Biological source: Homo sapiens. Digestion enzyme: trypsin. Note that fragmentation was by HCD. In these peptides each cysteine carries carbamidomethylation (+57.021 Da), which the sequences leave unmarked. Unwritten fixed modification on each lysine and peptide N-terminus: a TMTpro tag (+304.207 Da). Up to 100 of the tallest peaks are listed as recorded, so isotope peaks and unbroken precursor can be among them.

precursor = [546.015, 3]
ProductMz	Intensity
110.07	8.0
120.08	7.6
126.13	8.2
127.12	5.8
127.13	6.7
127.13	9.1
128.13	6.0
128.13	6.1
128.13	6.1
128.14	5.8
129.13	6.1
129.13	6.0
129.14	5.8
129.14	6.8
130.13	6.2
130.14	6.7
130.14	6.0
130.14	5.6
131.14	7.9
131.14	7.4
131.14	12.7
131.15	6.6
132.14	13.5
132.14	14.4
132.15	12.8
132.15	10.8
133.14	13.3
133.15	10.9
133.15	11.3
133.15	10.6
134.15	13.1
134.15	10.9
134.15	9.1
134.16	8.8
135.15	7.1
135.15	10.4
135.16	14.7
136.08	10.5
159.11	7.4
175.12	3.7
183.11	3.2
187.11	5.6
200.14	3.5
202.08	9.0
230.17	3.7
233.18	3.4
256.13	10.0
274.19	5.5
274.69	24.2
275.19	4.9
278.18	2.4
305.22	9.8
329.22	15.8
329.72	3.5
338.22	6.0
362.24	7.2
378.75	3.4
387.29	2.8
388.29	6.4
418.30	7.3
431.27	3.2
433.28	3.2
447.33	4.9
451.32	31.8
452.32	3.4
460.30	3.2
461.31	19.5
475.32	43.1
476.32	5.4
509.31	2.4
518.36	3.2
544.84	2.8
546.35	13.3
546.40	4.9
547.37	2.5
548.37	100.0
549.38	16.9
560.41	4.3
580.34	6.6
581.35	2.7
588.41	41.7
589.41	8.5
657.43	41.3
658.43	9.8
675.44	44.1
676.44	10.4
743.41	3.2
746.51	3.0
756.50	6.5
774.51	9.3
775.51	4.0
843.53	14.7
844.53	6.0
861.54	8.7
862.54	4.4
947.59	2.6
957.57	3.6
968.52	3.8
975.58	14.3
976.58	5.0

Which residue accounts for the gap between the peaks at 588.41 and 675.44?
The two peaks differ by 87.03; this matches serine (S), residue mass 87.03.

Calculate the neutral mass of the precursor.
That works out to 1635.023 Da: (m/z − 1.00728) × 3.

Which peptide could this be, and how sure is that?
GLISVSNLPK (confidence 0.99)

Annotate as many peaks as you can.
451.32 (y1) | 548.37 (y2) | 274.69 (y2 2+) | 362.24 (b1) | 475.32 (b2) | 588.41 (b3) | 675.44 (b4) | 774.51 (b5) | 861.54 (b6) | 975.58 (b7) | 657.43 (b4-H2O) | 756.50 (b5-H2O) | 843.53 (b6-H2O) | 957.57 (b7-H2O) | 447.33 (a2) | 560.41 (a3) | 746.51 (a5) | 947.59 (a7) | 159.11 (int. SV-CO) | 187.11 (int. SV) | 202.08 (int. SN) | 305.22 (intact tag) | 126.13 (tag reporter) | 127.12 (tag reporter) | 127.13 (tag reporter) | 127.13 (tag reporter) | 128.13 (tag reporter) | 128.13 (tag reporter) | 128.13 (tag reporter) | 128.14 (tag reporter) | 129.13 (tag reporter) | 129.13 (tag reporter) | 129.14 (tag reporter) | 129.14 (tag reporter) | 130.13 (tag reporter) | 130.14 (tag reporter) | 130.14 (tag reporter) | 130.14 (tag reporter) | 131.14 (tag reporter) | 131.14 (tag reporter) | 131.14 (tag reporter) | 131.15 (tag reporter) | 132.14 (tag reporter) | 132.14 (tag reporter) | 132.15 (tag reporter) | 132.15 (tag reporter) | 133.14 (tag reporter) | 133.15 (tag reporter) | 133.15 (tag reporter) | 133.15 (tag reporter) | 134.15 (tag reporter) | 134.15 (tag reporter) | 134.15 (tag reporter) | 134.16 (tag reporter) | 135.15 (tag reporter) | 135.15 (tag reporter) | 135.16 (tag reporter) | 275.19 (y2 2+ M+1) | 452.32 (y1 M+1) | 476.32 (b2 M+1) | 549.38 (y2 M+1) | 589.41 (b3 M+1) | 658.43 (b4-H2O M+1) | 676.44 (b4 M+1) | 775.51 (b5 M+1) | 844.53 (b6-H2O M+1) | 862.54 (b6 M+1) | 976.58 (b7 M+1)

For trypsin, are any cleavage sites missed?
Count: 0.

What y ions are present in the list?
y1 and y2.

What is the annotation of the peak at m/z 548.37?
m/z 548.37: y2, the last 2 residues (PK), charge 1+.

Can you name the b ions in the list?
b1, b2, b3, b4, b5, b6 and b7.